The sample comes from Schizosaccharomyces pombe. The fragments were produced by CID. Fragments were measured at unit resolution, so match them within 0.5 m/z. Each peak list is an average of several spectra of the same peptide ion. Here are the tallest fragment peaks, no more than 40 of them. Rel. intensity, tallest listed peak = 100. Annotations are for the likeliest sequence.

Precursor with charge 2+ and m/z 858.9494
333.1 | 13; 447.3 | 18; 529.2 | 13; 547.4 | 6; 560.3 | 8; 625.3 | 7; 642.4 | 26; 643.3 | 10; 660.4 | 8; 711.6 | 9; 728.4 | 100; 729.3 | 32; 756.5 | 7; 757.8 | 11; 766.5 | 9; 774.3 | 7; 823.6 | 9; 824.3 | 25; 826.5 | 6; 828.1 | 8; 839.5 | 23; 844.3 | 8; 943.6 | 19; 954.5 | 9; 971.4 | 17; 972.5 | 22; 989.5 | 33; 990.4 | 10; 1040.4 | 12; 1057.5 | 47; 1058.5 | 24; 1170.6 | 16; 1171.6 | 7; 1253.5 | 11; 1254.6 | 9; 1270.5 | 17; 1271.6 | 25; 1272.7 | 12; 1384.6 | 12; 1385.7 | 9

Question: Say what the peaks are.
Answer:
447.3	y4
560.3	y5
728.4	y7
943.6	y9
1057.5	y10
1170.6	y11
1271.6	y12
766.5	y14 2+
547.4	b5
660.4	b6
774.3	b7
989.5	b9
1270.5	b12
1040.4	y10-NH3
529.2	b5-H2O
642.4	b6-H2O
756.5	b7-H2O
844.3	b8-NH3
971.4	b9-H2O
972.5	b9-NH3
333.1	y3 or b3
1384.6	b13 or y13
729.3	y7 13C
990.4	b9 13C
1058.5	y10 13C
1171.6	y11 13C
1272.7	y12 13C

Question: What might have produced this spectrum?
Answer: NAFLTINSQPALNGEK
Conf.: 0.99

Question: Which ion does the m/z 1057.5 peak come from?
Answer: What appears at m/z 1057.5 is y10, namely the last 10 residues (NSQPALNGEK), charge 1+.